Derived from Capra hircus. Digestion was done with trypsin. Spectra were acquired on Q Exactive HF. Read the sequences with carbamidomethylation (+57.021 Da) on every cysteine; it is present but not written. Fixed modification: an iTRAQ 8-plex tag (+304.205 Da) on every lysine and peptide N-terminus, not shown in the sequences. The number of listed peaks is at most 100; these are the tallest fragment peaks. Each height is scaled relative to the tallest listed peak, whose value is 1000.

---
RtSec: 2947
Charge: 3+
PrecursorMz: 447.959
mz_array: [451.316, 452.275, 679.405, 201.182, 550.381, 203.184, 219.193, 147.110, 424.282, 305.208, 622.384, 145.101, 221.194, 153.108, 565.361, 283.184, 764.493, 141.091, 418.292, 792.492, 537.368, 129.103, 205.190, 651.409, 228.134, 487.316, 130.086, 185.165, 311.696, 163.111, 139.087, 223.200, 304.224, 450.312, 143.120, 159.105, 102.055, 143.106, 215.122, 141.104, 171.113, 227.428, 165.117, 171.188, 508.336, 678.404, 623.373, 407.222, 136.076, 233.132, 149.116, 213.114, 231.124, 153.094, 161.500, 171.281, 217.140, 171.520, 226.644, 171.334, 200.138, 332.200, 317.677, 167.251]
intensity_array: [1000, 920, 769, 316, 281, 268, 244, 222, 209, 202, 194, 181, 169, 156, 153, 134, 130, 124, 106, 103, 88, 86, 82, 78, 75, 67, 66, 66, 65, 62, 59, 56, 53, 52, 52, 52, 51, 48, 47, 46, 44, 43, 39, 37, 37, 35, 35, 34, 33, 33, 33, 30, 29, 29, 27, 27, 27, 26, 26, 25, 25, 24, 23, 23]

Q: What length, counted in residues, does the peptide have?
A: The peptide has 7 residues.

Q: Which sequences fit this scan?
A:
1. FLGGLVK, 99%

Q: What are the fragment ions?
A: [(171.113, "int LG"), (228.134, "int LGG"), (305.208, "whole tag"), (424.282, "a1+"), (451.316, "y1+"), (452.275, "b1+"), (537.368, "a2+"), (550.381, "y2+"), (565.361, "b2+"), (622.384, "b3+"), (651.409, "a4+"), (679.405, "b4+"), (764.493, "a5+"), (792.492, "b5+")]